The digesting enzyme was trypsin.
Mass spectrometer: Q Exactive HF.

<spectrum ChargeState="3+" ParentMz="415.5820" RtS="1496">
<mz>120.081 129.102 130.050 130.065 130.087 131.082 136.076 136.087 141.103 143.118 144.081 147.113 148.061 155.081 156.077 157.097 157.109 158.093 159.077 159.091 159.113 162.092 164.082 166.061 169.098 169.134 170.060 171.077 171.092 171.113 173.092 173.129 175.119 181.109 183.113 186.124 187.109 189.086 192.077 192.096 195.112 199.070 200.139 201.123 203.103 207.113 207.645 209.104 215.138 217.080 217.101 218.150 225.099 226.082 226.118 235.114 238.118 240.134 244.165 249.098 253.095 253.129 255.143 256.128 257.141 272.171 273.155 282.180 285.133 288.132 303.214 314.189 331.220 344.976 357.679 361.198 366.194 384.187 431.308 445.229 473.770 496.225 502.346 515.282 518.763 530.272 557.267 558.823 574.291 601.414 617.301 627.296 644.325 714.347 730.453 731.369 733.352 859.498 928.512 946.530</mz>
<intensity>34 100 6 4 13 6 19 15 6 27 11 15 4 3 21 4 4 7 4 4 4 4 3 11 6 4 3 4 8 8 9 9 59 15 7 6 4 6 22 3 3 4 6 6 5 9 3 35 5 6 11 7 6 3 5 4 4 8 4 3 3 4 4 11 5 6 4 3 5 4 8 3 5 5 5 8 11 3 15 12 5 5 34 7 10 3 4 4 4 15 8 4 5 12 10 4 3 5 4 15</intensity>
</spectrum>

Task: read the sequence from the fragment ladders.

Given a precursor m/z of 415.5820 and a charge of 3+, the neutral mass equals 1243.724 Da.

y ions in order from the C-terminus, measured from water plus a proton (19.018):
y1 175.119: +156.101 = R
y2 303.214: +128.095 = K
y3 431.308: +128.094 = K
y4 502.346: +71.038 = A
y5 601.414: +99.068 = V
y6 730.453: +129.039 = E
y7 859.498: +129.045 = E
y8 946.530: +87.032 = S
From the last y ion to the intact peptide (MH+): 298.20 = unidentified residues

b ions read from the N-terminal end; the starting point is a proton (1.007):
b2 186.124: +185.117 = possibly G + K
b 515.282: +329.158 = unidentified residues
b 644.325: +129.043 = E

Given the precursor mass, the b ion at 186.124 and the y ion at 946.530 break bonds that are 113.08 apart: L/I

From these steps alone: <gap 185.117>LSEEVAKKR. Any L could be I.

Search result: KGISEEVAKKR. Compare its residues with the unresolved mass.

KG accounts for the 185.117 gap (calc. 185.116).
The whole peptide comes to 1243.725 Da, against 1243.724 measured.

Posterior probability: 0.99
Fragment assignments: 141.10: b3-H2O²⁺ | 157.11: y1-H2O | 158.09: y1-NH3 | 169.10: b2-NH3 | 175.12: y1 | 186.12: b2 | 207.65: y3-NH3²⁺ | 282.18: b3-NH3 | 303.21: y2 | 431.31: y3 | 473.77: y8²⁺ | 502.35: y4 | 515.28: b5 | 558.82: y10²⁺ | 601.41: y5 | 627.30: b6-NH3 | 644.33: b6 | 730.45: y6 | 859.50: y7 | 928.51: y8-H2O | 946.53: y8